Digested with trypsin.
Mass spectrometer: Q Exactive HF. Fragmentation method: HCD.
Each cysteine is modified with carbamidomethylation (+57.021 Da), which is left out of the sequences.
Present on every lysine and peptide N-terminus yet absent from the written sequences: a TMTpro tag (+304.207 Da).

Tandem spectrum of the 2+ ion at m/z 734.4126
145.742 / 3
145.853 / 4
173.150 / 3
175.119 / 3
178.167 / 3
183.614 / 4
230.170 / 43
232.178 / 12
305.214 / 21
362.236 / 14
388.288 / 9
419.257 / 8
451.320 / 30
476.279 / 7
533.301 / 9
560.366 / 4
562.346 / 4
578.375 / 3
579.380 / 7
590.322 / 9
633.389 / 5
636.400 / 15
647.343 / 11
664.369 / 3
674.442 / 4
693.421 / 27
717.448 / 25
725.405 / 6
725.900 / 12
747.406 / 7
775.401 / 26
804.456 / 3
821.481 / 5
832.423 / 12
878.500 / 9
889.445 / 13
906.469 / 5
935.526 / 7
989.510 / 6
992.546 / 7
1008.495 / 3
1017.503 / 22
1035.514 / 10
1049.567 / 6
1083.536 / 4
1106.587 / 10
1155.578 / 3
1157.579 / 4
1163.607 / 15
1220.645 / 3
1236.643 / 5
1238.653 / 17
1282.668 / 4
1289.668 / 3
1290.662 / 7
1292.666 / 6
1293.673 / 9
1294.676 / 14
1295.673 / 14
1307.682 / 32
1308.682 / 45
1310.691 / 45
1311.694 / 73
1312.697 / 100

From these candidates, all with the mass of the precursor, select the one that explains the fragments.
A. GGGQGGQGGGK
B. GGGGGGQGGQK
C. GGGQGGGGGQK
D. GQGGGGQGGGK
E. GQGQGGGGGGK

Pick B, GGGGGGQGGQK. The b and y ions that match come to 8 for A, 20 for B, 14 for C, 4 for D and 4 for E.

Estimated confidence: confident, 99%
Peak assignments: 451.320 y1, 693.421 y4, 775.401 b7, 1017.503 b10, 305.214 intact tag, 636.400 y3, 362.236 b1, 889.445 b9, 832.423 b8, 725.900 precursor-NH3(2+), 647.343 b6, 1106.587 y10, 878.500 y6, 590.322 b5, 533.301 b4, 419.257 b2, 579.380 y2, 992.546 y8, 747.406 a7, 935.526 y7, 476.279 b3, 1049.567 y9, 989.510 a10, 725.405 precursor-H2O(2+), 821.481 y5, 804.456 y5-NH3